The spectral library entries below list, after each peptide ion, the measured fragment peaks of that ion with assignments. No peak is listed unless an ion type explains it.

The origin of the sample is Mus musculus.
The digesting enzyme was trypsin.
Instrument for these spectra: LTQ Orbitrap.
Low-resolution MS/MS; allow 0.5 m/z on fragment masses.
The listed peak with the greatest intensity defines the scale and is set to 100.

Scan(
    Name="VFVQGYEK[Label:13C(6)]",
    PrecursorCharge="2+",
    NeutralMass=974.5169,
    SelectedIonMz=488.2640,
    ms2=[(219.27, 19, "a2"), (247.18, 23, "b2"), (346.20, 4, "b3"), (365.36, 3, "y6(2+)"), (438.89, 2, "y7(2+)"), (445.26, 2, "y3"), (479.45, 19, "prec-18(2+)"), (502.48, 9, "y4"), (613.41, 2, "y5-17"), (630.47, 18, "y5"), (694.45, 2, "b6"), (729.32, 100, "y6"), (730.22, 2, "y6 M+1"), (823.41, 3, "b7"), (876.49, 8, "y7")]
)
Est. probability: 0.99

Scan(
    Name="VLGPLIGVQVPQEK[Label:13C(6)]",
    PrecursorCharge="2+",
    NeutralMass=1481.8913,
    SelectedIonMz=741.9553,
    ms2=[(480.21, 6, "b5"), (507.17, 64, "y4"), (508.29, 4, "y4 M+1"), (565.34, 10, "a6"), (575.35, 3, "b6-18"), (593.25, 45, "b6"), (594.28, 7, "b6 M+1"), (606.38, 21, "y5"), (607.45, 26, "y11(2+)"), (635.88, 44, "y12(2+)"), (650.27, 7, "b7"), (692.47, 4, "y13(2+)"), (716.27, 10, "y6-18"), (717.30, 13, "y6-17"), (833.39, 8, "y7"), (877.35, 10, "b9"), (878.22, 3, "b9 M+1"), (890.32, 100, "y8"), (891.50, 13, "y8 M+1"), (958.61, 4, "b10-18"), (1003.41, 13, "y9"), (1213.56, 4, "y11"), (1270.69, 4, "y12"), (1330.50, 4, "b13")]
)
Est. probability: 0.99